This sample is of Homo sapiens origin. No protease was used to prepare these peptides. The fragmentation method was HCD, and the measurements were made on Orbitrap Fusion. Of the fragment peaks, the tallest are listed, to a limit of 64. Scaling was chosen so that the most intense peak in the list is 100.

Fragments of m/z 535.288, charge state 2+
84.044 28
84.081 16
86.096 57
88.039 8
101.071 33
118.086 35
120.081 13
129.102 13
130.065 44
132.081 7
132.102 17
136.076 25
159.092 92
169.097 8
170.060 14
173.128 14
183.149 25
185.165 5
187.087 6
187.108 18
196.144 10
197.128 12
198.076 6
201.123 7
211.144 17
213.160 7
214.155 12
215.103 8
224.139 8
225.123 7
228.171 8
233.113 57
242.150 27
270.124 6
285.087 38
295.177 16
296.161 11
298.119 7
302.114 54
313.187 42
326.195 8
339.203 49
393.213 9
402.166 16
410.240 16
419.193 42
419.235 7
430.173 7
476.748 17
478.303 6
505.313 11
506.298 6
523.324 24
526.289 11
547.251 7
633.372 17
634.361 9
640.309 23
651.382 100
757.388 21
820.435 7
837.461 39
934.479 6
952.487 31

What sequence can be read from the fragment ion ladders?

Precursor m/z = 535.288, charge = 2+, neutral mass = 1068.561 Da.

y ions in order from the C-terminus, measured from water plus a proton (19.018):
y1 118.086: +99.068 = V
y2 233.113: +115.027 = D
y3 419.193: +186.080 = W
y4 547.251: +128.058 = Q
y6 757.388: +210.137 = a mass that would fit L/I + P
Between the last y ion and the whole peptide (MH+): 312.18 = a gap of unknown composition

Reading from the N-terminal end, the b series starts at a proton (1.007):
b2 242.150: +241.143 = a mass that would fit L/I + Q
b3 313.187: +71.037 = A
b4 410.240: +97.053 = P
b5 523.324: +113.084 = L/I
b6 651.382: +128.058 = Q
b7 837.461: +186.079 = W
b8 952.487: +115.026 = D
What is left from the last b ion to MH+ less water: 99.07 = V

The steps fix (241.143 Da)APLQWDV, where a mass stands for residues that they leave open. L = Leu or Ile.

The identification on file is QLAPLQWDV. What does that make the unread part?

241.143: QL, 241.143 by calculation
Peptide mass: 1068.560 Da (calculated).

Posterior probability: 0.99
Explained peaks: Q-NH3 immonium (84.044); L/I immonium (86.096); D immonium (88.039); a(1) (101.071); y(1) (118.086); W immonium (159.092); internal AP (169.097); internal PL-CO (183.149); internal PL (211.144); a(2) (214.155); y(2)-H2O (215.103); b(2)-H2O (224.139); b(2)-NH3 (225.123); y(2) (233.113); b(2) (242.150); b(3)-H2O (295.177); b(3)-NH3 (296.161); internal WD (302.114); b(3) (313.187); internal PLQ (339.203); b(4)-NH3 (393.213); b(4) (410.240); y(3) (419.193); internal QWD (430.173); b(5)-H2O (505.313); b(5)-NH3 (506.298); b(5) (523.324); y(4) (547.251); b(6)-H2O (633.372); b(6)-NH3 (634.361); internal PLQWD (640.309); b(6) (651.382); y(6) (757.388); b(7)-NH3 (820.435); b(7) (837.461); b(8)-H2O (934.479); b(8) (952.487)